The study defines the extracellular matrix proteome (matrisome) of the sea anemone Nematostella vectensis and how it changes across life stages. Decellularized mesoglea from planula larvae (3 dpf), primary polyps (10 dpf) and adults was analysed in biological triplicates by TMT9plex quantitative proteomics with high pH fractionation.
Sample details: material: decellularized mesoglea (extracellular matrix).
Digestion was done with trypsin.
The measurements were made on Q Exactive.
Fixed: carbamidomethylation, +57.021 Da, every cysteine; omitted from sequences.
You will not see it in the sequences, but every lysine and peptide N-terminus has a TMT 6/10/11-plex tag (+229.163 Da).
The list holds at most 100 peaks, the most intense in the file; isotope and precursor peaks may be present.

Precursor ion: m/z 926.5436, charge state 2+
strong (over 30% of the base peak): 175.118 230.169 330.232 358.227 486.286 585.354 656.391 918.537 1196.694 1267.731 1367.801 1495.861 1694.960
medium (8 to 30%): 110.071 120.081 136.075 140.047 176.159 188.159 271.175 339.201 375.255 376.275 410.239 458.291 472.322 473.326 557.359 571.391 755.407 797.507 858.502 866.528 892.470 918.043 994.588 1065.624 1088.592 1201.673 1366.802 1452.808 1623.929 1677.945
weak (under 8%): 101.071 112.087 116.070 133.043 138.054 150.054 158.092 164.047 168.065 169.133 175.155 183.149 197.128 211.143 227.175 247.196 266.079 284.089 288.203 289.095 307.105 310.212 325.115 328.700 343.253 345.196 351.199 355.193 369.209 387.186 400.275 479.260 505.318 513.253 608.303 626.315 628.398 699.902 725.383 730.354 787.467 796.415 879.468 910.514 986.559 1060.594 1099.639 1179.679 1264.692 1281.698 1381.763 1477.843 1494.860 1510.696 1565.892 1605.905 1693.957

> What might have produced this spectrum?
QQVAPLQASEVAIIR
Match confidence: 99%

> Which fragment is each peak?
230.169  cleaved tag
656.391  b_4+
486.286  b_2+
358.227  b_1+
585.354  b_3+
175.118  y_1+
1196.694  y_11+
1267.731  y_12+
330.232  a_1+
557.359  a_3+
458.291  a_2+
571.391  y_5+
1065.624  b_8+
339.201  PLQ internal
994.588  b_7+
1366.802  y_13+
866.528  b_6+
472.322  y_4+
271.175  y_2-NH3+
410.239  APLQ internal
858.502  y_8+
183.149  PL-CO internal
787.467  y_7+
1494.860  y_14+
628.398  a_4+
158.092  y_1-NH3+
1281.698  b_10+
1477.843  y_14-NH3+
1099.639  y_10+
112.087  Imm-R-NH3
288.203  y_2+
211.143  PL internal
101.071  Imm-Q
986.559  y_9+
1179.679  y_11-NH3+
626.315  PLQASE internal
387.186  ASEV internal
227.175  II internal

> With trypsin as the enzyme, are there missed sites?
No site was missed.

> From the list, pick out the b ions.
b1, b2, b3, b4, b6, b7, b8 and b10.

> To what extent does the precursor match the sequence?
Using the theoretical m/z of 926.5463, one obtains an error of -2.9 ppm.